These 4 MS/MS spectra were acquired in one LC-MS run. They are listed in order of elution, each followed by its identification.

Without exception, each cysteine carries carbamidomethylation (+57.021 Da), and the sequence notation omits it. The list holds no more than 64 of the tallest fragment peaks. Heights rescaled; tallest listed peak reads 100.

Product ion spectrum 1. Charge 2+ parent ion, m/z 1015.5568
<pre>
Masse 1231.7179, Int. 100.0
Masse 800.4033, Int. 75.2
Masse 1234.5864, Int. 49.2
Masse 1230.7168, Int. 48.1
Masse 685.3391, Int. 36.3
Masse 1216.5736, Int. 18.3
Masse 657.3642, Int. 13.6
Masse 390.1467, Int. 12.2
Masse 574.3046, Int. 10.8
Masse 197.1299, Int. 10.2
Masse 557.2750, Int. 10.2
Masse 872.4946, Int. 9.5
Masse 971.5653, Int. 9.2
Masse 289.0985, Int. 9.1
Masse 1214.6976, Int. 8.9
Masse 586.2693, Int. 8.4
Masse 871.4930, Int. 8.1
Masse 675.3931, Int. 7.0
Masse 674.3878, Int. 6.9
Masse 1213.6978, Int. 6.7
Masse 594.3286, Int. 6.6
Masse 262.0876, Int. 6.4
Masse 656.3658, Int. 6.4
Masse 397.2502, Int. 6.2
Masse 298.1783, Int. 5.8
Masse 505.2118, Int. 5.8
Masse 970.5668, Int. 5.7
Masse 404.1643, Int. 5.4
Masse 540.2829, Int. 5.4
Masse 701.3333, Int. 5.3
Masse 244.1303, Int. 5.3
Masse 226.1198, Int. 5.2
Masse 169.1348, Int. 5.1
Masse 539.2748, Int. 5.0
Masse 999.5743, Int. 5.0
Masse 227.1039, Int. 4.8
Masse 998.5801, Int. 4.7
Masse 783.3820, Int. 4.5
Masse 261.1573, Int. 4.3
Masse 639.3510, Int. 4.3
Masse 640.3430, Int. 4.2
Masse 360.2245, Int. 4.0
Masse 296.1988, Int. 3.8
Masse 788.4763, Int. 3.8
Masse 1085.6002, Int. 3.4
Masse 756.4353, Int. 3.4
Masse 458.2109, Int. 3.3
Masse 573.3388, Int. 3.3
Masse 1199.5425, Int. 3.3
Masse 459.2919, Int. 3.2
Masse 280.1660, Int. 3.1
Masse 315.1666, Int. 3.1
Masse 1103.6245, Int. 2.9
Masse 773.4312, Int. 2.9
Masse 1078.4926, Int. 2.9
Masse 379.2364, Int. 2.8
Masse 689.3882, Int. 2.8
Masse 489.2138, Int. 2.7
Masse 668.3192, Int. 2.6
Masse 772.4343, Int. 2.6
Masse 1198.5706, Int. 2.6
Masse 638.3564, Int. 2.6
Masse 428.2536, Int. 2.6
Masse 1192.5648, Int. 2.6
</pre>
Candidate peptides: {"HLYEEKKSEVITNVVNK": "strong, 90%"}
Chemical formula: C90H148N24O29 | Bonds covered: 6 of 16 | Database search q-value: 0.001
Assigned peaks:
<pre>
Masse 1231.7179, Int. 100.0 [n/a]
Masse 800.4033, Int. 75.2 [b(6)]
Masse 1234.5864, Int. 49.2 [n/a]
Masse 1230.7168, Int. 48.1 [y(11)]
Masse 685.3391, Int. 36.3 [n/a]
Masse 1216.5736, Int. 18.3 [n/a]
Masse 657.3642, Int. 13.6 [y(6)-NH3]
Masse 390.1467, Int. 12.2 [n/a]
Masse 574.3046, Int. 10.8 [n/a]
Masse 197.1299, Int. 10.2 [n/a]
Masse 557.2750, Int. 10.2 [n/a]
Masse 872.4946, Int. 9.5 [n/a]
Masse 971.5653, Int. 9.2 [n/a]
Masse 289.0985, Int. 9.1 [n/a]
Masse 1214.6976, Int. 8.9 [y(11)-NH3 13C]
Masse 586.2693, Int. 8.4 [n/a]
Masse 871.4930, Int. 8.1 [n/a]
Masse 675.3931, Int. 7.0 [n/a]
Masse 674.3878, Int. 6.9 [y(6)]
Masse 1213.6978, Int. 6.7 [y(11)-NH3]
Masse 594.3286, Int. 6.6 [n/a]
Masse 262.0876, Int. 6.4 [n/a]
Masse 656.3658, Int. 6.4 [y(6)-H2O]
Masse 397.2502, Int. 6.2 [n/a]
Masse 298.1783, Int. 5.8 [n/a]
Masse 505.2118, Int. 5.8 [n/a]
Masse 970.5668, Int. 5.7 [n/a]
Masse 404.1643, Int. 5.4 [n/a]
Masse 540.2829, Int. 5.4 [n/a]
Masse 701.3333, Int. 5.3 [n/a]
Masse 244.1303, Int. 5.3 [y(2)-NH3]
Masse 226.1198, Int. 5.2 [n/a]
Masse 169.1348, Int. 5.1 [n/a]
Masse 539.2748, Int. 5.0 [n/a]
Masse 999.5743, Int. 5.0 [n/a]
Masse 227.1039, Int. 4.8 [n/a]
Masse 998.5801, Int. 4.7 [n/a]
Masse 783.3820, Int. 4.5 [b(6)-NH3]
Masse 261.1573, Int. 4.3 [y(2)]
Masse 639.3510, Int. 4.3 [n/a]
Masse 640.3430, Int. 4.2 [n/a]
Masse 360.2245, Int. 4.0 [y(3)]
Masse 296.1988, Int. 3.8 [n/a]
Masse 788.4763, Int. 3.8 [n/a]
Masse 1085.6002, Int. 3.4 [y(10)-NH3]
Masse 756.4353, Int. 3.4 [n/a]
Masse 458.2109, Int. 3.3 [n/a]
Masse 573.3388, Int. 3.3 [y(5)]
Masse 1199.5425, Int. 3.3 [n/a]
Masse 459.2919, Int. 3.2 [y(4)]
Masse 280.1660, Int. 3.1 [n/a]
Masse 315.1666, Int. 3.1 [internal-TNV]
Masse 1103.6245, Int. 2.9 [n/a]
Masse 773.4312, Int. 2.9 [n/a]
Masse 1078.4926, Int. 2.9 [n/a]
Masse 379.2364, Int. 2.8 [n/a]
Masse 689.3882, Int. 2.8 [n/a]
Masse 489.2138, Int. 2.7 [n/a]
Masse 668.3192, Int. 2.6 [n/a]
Masse 772.4343, Int. 2.6 [n/a]
Masse 1198.5706, Int. 2.6 [n/a]
Masse 638.3564, Int. 2.6 [n/a]
Masse 428.2536, Int. 2.6 [internal-VITN]
Masse 1192.5648, Int. 2.6 [n/a]
</pre>

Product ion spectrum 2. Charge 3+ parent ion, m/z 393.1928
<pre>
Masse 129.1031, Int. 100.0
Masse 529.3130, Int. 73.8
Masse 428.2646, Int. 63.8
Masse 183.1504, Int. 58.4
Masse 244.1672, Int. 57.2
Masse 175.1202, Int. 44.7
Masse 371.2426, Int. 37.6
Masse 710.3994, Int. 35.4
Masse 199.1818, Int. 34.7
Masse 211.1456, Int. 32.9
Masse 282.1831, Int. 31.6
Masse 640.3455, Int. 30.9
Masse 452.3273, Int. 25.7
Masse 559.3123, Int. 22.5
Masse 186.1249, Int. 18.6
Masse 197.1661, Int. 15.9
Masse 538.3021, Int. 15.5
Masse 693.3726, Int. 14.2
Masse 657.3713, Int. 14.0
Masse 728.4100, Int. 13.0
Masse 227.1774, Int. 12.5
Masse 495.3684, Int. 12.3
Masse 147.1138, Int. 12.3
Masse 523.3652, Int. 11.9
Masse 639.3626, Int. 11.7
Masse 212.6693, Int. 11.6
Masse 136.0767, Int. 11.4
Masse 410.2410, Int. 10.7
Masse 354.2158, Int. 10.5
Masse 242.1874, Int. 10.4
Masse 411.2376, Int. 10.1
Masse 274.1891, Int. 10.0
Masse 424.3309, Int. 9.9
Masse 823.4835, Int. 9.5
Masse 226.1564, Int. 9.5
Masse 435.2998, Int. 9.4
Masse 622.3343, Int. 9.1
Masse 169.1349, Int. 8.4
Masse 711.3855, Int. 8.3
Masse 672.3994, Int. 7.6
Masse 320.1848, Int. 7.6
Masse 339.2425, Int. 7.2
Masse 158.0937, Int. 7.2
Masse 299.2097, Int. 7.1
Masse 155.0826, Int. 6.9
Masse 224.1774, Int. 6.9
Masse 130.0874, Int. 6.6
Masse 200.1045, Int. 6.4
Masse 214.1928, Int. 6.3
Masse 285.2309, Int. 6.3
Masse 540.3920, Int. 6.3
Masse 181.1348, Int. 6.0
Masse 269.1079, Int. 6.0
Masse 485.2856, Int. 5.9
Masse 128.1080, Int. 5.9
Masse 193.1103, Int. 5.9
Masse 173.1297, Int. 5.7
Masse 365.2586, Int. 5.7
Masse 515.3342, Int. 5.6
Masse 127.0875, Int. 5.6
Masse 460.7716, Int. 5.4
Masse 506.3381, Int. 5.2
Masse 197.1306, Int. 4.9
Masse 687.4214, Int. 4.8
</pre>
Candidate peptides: {"HMSFHSYLR": "strong, 90%"}
Chemical formula: C53H76N16O13S | Bonds covered: 3 of 8 | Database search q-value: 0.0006
Assigned peaks:
<pre>
Masse 129.1031, Int. 100.0 [n/a]
Masse 529.3130, Int. 73.8 [n/a]
Masse 428.2646, Int. 63.8 [n/a]
Masse 183.1504, Int. 58.4 [n/a]
Masse 244.1672, Int. 57.2 [n/a]
Masse 175.1202, Int. 44.7 [y(1)]
Masse 371.2426, Int. 37.6 [n/a]
Masse 710.3994, Int. 35.4 [n/a]
Masse 199.1818, Int. 34.7 [n/a]
Masse 211.1456, Int. 32.9 [n/a]
Masse 282.1831, Int. 31.6 [n/a]
Masse 640.3455, Int. 30.9 [n/a]
Masse 452.3273, Int. 25.7 [n/a]
Masse 559.3123, Int. 22.5 [n/a]
Masse 186.1249, Int. 18.6 [n/a]
Masse 197.1661, Int. 15.9 [n/a]
Masse 538.3021, Int. 15.5 [y(4)]
Masse 693.3726, Int. 14.2 [n/a]
Masse 657.3713, Int. 14.0 [n/a]
Masse 728.4100, Int. 13.0 [n/a]
Masse 227.1774, Int. 12.5 [n/a]
Masse 495.3684, Int. 12.3 [n/a]
Masse 147.1138, Int. 12.3 [n/a]
Masse 523.3652, Int. 11.9 [n/a]
Masse 639.3626, Int. 11.7 [n/a]
Masse 212.6693, Int. 11.6 [n/a]
Masse 136.0767, Int. 11.4 [immonium Y]
Masse 410.2410, Int. 10.7 [n/a]
Masse 354.2158, Int. 10.5 [n/a]
Masse 242.1874, Int. 10.4 [n/a]
Masse 411.2376, Int. 10.1 [n/a]
Masse 274.1891, Int. 10.0 [n/a]
Masse 424.3309, Int. 9.9 [n/a]
Masse 823.4835, Int. 9.5 [n/a]
Masse 226.1564, Int. 9.5 [n/a]
Masse 435.2998, Int. 9.4 [n/a]
Masse 622.3343, Int. 9.1 [n/a]
Masse 169.1349, Int. 8.4 [n/a]
Masse 711.3855, Int. 8.3 [n/a]
Masse 672.3994, Int. 7.6 [n/a]
Masse 320.1848, Int. 7.6 [n/a]
Masse 339.2425, Int. 7.2 [n/a]
Masse 158.0937, Int. 7.2 [y(1)-NH3]
Masse 299.2097, Int. 7.1 [n/a]
Masse 155.0826, Int. 6.9 [n/a]
Masse 224.1774, Int. 6.9 [n/a]
Masse 130.0874, Int. 6.6 [n/a]
Masse 200.1045, Int. 6.4 [n/a]
Masse 214.1928, Int. 6.3 [n/a]
Masse 285.2309, Int. 6.3 [n/a]
Masse 540.3920, Int. 6.3 [n/a]
Masse 181.1348, Int. 6.0 [n/a]
Masse 269.1079, Int. 6.0 [b(2)]
Masse 485.2856, Int. 5.9 [n/a]
Masse 128.1080, Int. 5.9 [n/a]
Masse 193.1103, Int. 5.9 [n/a]
Masse 173.1297, Int. 5.7 [n/a]
Masse 365.2586, Int. 5.7 [n/a]
Masse 515.3342, Int. 5.6 [n/a]
Masse 127.0875, Int. 5.6 [n/a]
Masse 460.7716, Int. 5.4 [n/a]
Masse 506.3381, Int. 5.2 [n/a]
Masse 197.1306, Int. 4.9 [n/a]
Masse 687.4214, Int. 4.8 [n/a]
</pre>
Probably co-isolated: KIPIAQTGPVR [z=3] - b(2) 242.1874, y(2) 274.1891, y(3) 371.2426, y(4) 428.2646, y(5) 529.3130, y(6) 657.3713, y(7) 728.4100

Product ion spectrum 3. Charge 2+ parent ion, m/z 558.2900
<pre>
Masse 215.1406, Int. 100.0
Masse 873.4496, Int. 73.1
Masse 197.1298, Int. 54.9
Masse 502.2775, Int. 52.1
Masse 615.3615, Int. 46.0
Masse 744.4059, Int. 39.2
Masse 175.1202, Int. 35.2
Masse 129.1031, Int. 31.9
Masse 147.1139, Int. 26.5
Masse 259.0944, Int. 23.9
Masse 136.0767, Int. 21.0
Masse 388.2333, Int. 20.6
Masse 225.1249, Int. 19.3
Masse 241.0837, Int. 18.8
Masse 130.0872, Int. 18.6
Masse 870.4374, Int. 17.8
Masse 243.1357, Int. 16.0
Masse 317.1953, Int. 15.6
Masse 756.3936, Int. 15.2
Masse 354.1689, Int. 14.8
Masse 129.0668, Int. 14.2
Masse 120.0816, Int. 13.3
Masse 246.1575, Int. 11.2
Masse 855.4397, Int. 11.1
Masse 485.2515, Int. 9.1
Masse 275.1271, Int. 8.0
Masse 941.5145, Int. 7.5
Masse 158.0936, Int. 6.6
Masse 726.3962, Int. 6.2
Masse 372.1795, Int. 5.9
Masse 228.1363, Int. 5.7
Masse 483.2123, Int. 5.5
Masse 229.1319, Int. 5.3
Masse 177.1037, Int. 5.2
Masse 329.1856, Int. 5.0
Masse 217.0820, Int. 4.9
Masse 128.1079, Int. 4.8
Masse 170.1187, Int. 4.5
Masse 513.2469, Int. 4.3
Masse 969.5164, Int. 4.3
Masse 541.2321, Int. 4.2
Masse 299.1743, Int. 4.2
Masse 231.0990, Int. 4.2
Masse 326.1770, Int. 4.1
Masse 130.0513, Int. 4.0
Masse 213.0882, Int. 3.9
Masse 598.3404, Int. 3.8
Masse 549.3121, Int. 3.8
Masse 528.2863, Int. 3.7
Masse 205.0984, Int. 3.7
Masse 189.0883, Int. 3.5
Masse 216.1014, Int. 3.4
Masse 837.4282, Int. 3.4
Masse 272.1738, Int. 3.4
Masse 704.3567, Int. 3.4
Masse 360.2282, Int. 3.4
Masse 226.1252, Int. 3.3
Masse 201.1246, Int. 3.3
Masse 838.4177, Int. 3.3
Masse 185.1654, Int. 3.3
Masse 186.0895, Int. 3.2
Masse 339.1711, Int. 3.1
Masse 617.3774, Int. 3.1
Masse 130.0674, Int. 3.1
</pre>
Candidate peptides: {"EIEELNAAAR": "very strong, 99%"}
Chemical formula: C46H78N14O18 | Bonds covered: 8 of 9 | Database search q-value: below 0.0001 | Protein: Cathepsin O (A0A8R2M085) | Residues: 69-78
Assigned peaks:
<pre>
Masse 215.1406, Int. 100.0 [a(2)]
Masse 873.4496, Int. 73.1 [y(8)]
Masse 197.1298, Int. 54.9 [n/a]
Masse 502.2775, Int. 52.1 [y(5)]
Masse 615.3615, Int. 46.0 [y(6)]
Masse 744.4059, Int. 39.2 [y(7)]
Masse 175.1202, Int. 35.2 [y(1)]
Masse 129.1031, Int. 31.9 [n/a]
Masse 147.1139, Int. 26.5 [n/a]
Masse 259.0944, Int. 23.9 [internal-EE]
Masse 136.0767, Int. 21.0 [n/a]
Masse 388.2333, Int. 20.6 [y(4)]
Masse 225.1249, Int. 19.3 [b(2)-H2O]
Masse 241.0837, Int. 18.8 [internal-EE-H2O]
Masse 130.0872, Int. 18.6 [n/a]
Masse 870.4374, Int. 17.8 [n/a]
Masse 243.1357, Int. 16.0 [b(2)]
Masse 317.1953, Int. 15.6 [y(3)]
Masse 756.3936, Int. 15.2 [n/a]
Masse 354.1689, Int. 14.8 [b(3)-H2O]
Masse 129.0668, Int. 14.2 [n/a]
Masse 120.0816, Int. 13.3 [n/a]
Masse 246.1575, Int. 11.2 [y(2)]
Masse 855.4397, Int. 11.1 [y(8)-H2O]
Masse 485.2515, Int. 9.1 [y(5)-NH3]
Masse 275.1271, Int. 8.0 [n/a]
Masse 941.5145, Int. 7.5 [n/a]
Masse 158.0936, Int. 6.6 [y(1)-NH3]
Masse 726.3962, Int. 6.2 [y(7)-H2O]
Masse 372.1795, Int. 5.9 [b(3)]
Masse 228.1363, Int. 5.7 [internal-LN]
Masse 483.2123, Int. 5.5 [b(4)-H2O]
Masse 229.1319, Int. 5.3 [y(2)-NH3]
Masse 177.1037, Int. 5.2 [n/a]
Masse 329.1856, Int. 5.0 [n/a]
Masse 217.0820, Int. 4.9 [n/a]
Masse 128.1079, Int. 4.8 [n/a]
Masse 170.1187, Int. 4.5 [n/a]
Masse 513.2469, Int. 4.3 [n/a]
Masse 969.5164, Int. 4.3 [y(9)-NH3]
Masse 541.2321, Int. 4.2 [n/a]
Masse 299.1743, Int. 4.2 [internal-LNA]
Masse 231.0990, Int. 4.2 [internal-EE-CO]
Masse 326.1770, Int. 4.1 [n/a]
Masse 130.0513, Int. 4.0 [n/a]
Masse 213.0882, Int. 3.9 [n/a]
Masse 598.3404, Int. 3.8 [y(6)-NH3]
Masse 549.3121, Int. 3.8 [n/a]
Masse 528.2863, Int. 3.7 [n/a]
Masse 205.0984, Int. 3.7 [n/a]
Masse 189.0883, Int. 3.5 [n/a]
Masse 216.1014, Int. 3.4 [n/a]
Masse 837.4282, Int. 3.4 [n/a]
Masse 272.1738, Int. 3.4 [n/a]
Masse 704.3567, Int. 3.4 [n/a]
Masse 360.2282, Int. 3.4 [n/a]
Masse 226.1252, Int. 3.3 [n/a]
Masse 201.1246, Int. 3.3 [n/a]
Masse 838.4177, Int. 3.3 [n/a]
Masse 185.1654, Int. 3.3 [n/a]
Masse 186.0895, Int. 3.2 [internal-NA]
Masse 339.1711, Int. 3.1 [n/a]
Masse 617.3774, Int. 3.1 [n/a]
Masse 130.0674, Int. 3.1 [n/a]
</pre>

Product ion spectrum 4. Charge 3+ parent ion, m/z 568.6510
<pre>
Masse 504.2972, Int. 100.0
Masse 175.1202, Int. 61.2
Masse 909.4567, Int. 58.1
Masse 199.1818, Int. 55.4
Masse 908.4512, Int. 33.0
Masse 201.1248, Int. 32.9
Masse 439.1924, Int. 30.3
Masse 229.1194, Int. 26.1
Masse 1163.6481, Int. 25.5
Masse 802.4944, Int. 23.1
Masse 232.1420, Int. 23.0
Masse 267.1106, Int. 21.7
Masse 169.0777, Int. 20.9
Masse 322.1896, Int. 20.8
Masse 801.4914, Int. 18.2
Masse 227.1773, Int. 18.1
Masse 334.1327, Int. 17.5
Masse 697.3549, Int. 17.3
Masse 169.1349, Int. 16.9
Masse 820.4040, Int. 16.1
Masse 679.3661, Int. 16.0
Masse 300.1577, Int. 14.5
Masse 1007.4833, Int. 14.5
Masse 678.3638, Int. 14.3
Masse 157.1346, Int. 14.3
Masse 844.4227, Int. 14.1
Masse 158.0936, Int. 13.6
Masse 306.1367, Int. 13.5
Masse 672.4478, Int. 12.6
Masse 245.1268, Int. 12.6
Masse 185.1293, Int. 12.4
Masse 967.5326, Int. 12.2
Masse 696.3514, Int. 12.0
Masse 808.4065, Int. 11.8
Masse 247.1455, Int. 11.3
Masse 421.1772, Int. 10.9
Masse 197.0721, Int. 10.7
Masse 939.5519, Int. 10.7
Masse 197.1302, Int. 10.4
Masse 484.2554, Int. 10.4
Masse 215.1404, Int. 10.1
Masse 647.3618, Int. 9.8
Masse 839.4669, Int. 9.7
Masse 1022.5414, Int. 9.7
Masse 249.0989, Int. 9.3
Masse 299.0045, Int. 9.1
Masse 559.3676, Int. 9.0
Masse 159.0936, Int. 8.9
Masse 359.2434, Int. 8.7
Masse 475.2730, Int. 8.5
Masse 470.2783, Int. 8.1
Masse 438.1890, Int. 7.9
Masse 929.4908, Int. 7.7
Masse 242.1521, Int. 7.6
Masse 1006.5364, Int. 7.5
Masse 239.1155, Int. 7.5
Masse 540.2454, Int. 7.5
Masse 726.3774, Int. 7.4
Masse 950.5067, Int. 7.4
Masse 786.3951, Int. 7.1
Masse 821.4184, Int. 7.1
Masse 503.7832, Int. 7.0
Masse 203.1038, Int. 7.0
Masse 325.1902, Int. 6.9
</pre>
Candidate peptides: {"VEALQPVQLELHEAK": "strong, 90%"}
Chemical formula: C76H126N20O24 | Bonds covered: 7 of 14 | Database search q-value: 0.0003 | Protein: Mitotic spindle assembly checkpoint protein MAD1 (A0A8R2AXW1) | Residues: 348-362
Assigned peaks:
<pre>
Masse 504.2972, Int. 100.0 [n/a]
Masse 175.1202, Int. 61.2 [n/a]
Masse 909.4567, Int. 58.1 [n/a]
Masse 199.1818, Int. 55.4 [n/a]
Masse 908.4512, Int. 33.0 [n/a]
Masse 201.1248, Int. 32.9 [a(2)]
Masse 439.1924, Int. 30.3 [n/a]
Masse 229.1194, Int. 26.1 [b(2)]
Masse 1163.6481, Int. 25.5 [y(10)]
Masse 802.4944, Int. 23.1 [n/a]
Masse 232.1420, Int. 23.0 [n/a]
Masse 267.1106, Int. 21.7 [n/a]
Masse 169.0777, Int. 20.9 [n/a]
Masse 322.1896, Int. 20.8 [n/a]
Masse 801.4914, Int. 18.2 [n/a]
Masse 227.1773, Int. 18.1 [n/a]
Masse 334.1327, Int. 17.5 [n/a]
Masse 697.3549, Int. 17.3 [n/a]
Masse 169.1349, Int. 16.9 [n/a]
Masse 820.4040, Int. 16.1 [n/a]
Masse 679.3661, Int. 16.0 [n/a]
Masse 300.1577, Int. 14.5 [b(3)]
Masse 1007.4833, Int. 14.5 [n/a]
Masse 678.3638, Int. 14.3 [n/a]
Masse 157.1346, Int. 14.3 [n/a]
Masse 844.4227, Int. 14.1 [n/a]
Masse 158.0936, Int. 13.6 [n/a]
Masse 306.1367, Int. 13.5 [n/a]
Masse 672.4478, Int. 12.6 [n/a]
Masse 245.1268, Int. 12.6 [n/a]
Masse 185.1293, Int. 12.4 [n/a]
Masse 967.5326, Int. 12.2 [y(8)]
Masse 696.3514, Int. 12.0 [n/a]
Masse 808.4065, Int. 11.8 [n/a]
Masse 247.1455, Int. 11.3 [n/a]
Masse 421.1772, Int. 10.9 [n/a]
Masse 197.0721, Int. 10.7 [n/a]
Masse 939.5519, Int. 10.7 [n/a]
Masse 197.1302, Int. 10.4 [n/a]
Masse 484.2554, Int. 10.4 [y(4)]
Masse 215.1404, Int. 10.1 [n/a]
Masse 647.3618, Int. 9.8 [n/a]
Masse 839.4669, Int. 9.7 [y(7)]
Masse 1022.5414, Int. 9.7 [n/a]
Masse 249.0989, Int. 9.3 [n/a]
Masse 299.0045, Int. 9.1 [n/a]
Masse 559.3676, Int. 9.0 [n/a]
Masse 159.0936, Int. 8.9 [n/a]
Masse 359.2434, Int. 8.7 [n/a]
Masse 475.2730, Int. 8.5 [n/a]
Masse 470.2783, Int. 8.1 [n/a]
Masse 438.1890, Int. 7.9 [n/a]
Masse 929.4908, Int. 7.7 [n/a]
Masse 242.1521, Int. 7.6 [n/a]
Masse 1006.5364, Int. 7.5 [n/a]
Masse 239.1155, Int. 7.5 [n/a]
Masse 540.2454, Int. 7.5 [n/a]
Masse 726.3774, Int. 7.4 [y(6)]
Masse 950.5067, Int. 7.4 [y(8)-NH3]
Masse 786.3951, Int. 7.1 [n/a]
Masse 821.4184, Int. 7.1 [n/a]
Masse 503.7832, Int. 7.0 [n/a]
Masse 203.1038, Int. 7.0 [n/a]
Masse 325.1902, Int. 6.9 [n/a]
</pre>

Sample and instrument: In terms of species, the sample is from Bombyx mori. Conditions of this sample: material: whole animal; time: egg, freshly laid (white); stage: egg. The sample was digested using trypsin. Instrument: Orbitrap Exploris 480 (fragmentation by HCD).